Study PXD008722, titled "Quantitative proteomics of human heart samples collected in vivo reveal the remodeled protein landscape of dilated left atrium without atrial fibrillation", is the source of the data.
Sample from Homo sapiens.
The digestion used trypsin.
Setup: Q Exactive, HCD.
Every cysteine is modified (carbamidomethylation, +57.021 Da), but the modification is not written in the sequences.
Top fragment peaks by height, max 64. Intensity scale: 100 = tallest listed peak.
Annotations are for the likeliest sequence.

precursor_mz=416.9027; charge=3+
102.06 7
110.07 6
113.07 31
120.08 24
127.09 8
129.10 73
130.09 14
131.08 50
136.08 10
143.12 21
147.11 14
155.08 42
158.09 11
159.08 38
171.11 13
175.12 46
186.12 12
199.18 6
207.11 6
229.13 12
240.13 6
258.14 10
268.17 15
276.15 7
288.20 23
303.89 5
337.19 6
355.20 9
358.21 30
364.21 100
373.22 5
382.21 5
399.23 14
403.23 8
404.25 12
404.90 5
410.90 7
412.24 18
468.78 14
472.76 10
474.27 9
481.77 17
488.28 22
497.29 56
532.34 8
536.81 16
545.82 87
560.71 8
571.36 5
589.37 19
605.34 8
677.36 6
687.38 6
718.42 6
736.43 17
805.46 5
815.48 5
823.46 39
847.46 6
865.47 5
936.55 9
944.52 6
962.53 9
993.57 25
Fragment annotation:
y1 +K	147.11
y2 +E	276.15
y3 +K	404.25
y4 +K	532.34
y5 +G	589.37
y6 +F	736.43
y7 +S	823.46
y7^2	412.24
y8 +L	936.55
y8^2	468.78
y9 +G	993.57
y9^2	497.29
y10^2 +P	545.82
y10^3	364.21
b2 +GT	159.08
y1-18	129.10
y1-17	130.09
y2-18	258.14
y5-18	571.36
y6-18	718.42
y7-18	805.46
y7-18^2	403.23
y9-18^2	488.28
y10-18^2	536.81
a2	131.08
precursor-18^3	410.90
int PG-28	127.09
int GL-28	143.12
int PG	155.08
int GL	171.11
int GK	186.12
int PGL	268.17
int PGLS	355.20
Imm-E	102.06
Imm-F	120.08
Proposed peptides:
  GTPGLSFGKKEK	very strong
Modifications: none | Formula: C56H93N15O17 | Calculated monoisotopic mass: 1247.6874 Da | Precursor mass error: -0.9 ppm | Backbone bonds with an ion: 10 of 11 | Protein's organism: Homo sapiens | Neutral mass: 1247.686 Da | Stretches of unproven order: G1-T2